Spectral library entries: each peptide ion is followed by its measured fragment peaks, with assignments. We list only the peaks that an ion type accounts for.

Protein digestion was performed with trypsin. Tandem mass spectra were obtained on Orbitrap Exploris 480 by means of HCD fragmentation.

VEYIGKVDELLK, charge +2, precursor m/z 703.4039
901.541(100) (y8)
229.120(69) (b2)
589.348(51) (y10++)
392.184(50) (b3)
1014.625(37) (y9)
1177.690(33) (y10)
201.125(32) (a2)
136.076(30) (imm(Y))
147.114(28) (y1)
129.103(21) (y1-H2O)
653.870(20) (y11++)
716.424(18) (y6)
249.161(16) (YI-CO internal)
130.087(14) (y1-NH3)
260.198(13) (y2)
507.816(13) (y9++)
844.518(13) (y7)
1146.607(12) (b10)
502.327(10) (y4)
617.354(10) (y5)
644.864(10) (y11-H2O++)
1033.524(10) (b9)
451.275(8) (y8++)
904.486(5) (b8)
186.124(5) (GK internal)
1259.694(5) (b11)
277.157(5) (YI internal)
373.282(5) (y3)
1306.732(5) (y11)
293.114(4) (EY internal)
789.458(4) (b7)
ID confidence: 99%